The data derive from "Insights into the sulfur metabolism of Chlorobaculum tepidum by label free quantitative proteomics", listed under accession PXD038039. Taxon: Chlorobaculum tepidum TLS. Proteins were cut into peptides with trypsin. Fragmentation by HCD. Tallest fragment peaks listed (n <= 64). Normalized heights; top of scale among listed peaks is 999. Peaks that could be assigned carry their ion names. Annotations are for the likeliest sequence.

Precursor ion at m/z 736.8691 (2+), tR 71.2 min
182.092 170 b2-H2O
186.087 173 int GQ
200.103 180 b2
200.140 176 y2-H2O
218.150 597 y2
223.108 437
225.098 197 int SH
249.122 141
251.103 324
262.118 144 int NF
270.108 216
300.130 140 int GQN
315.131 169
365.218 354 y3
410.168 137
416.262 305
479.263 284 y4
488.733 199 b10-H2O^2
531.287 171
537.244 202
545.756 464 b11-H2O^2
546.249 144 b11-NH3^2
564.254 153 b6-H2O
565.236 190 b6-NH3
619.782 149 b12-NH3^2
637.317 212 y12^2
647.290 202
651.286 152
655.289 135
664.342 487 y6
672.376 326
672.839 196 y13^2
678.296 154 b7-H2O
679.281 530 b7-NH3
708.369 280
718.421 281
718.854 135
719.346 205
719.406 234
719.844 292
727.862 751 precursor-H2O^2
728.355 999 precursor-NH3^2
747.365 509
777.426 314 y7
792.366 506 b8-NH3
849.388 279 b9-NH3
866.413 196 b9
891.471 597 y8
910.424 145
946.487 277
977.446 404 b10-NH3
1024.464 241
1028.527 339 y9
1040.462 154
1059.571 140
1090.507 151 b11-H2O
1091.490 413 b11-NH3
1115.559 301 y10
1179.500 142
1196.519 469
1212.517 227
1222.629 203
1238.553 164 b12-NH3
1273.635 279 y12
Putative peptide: QAGTSHNLGQNFAK, 99%
Elemental formula: C62H97N21O21
Monoisotopic mass: 1471.7168 Da
Error: +4.7 ppm
Matched intensity: 62%
Cleavages seen: 11 of 13
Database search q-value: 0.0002
Species: Chlorobaculum tepidum
Measured neutral mass: 1471.724 Da
Order taken from the database: G3-T4, A13-K14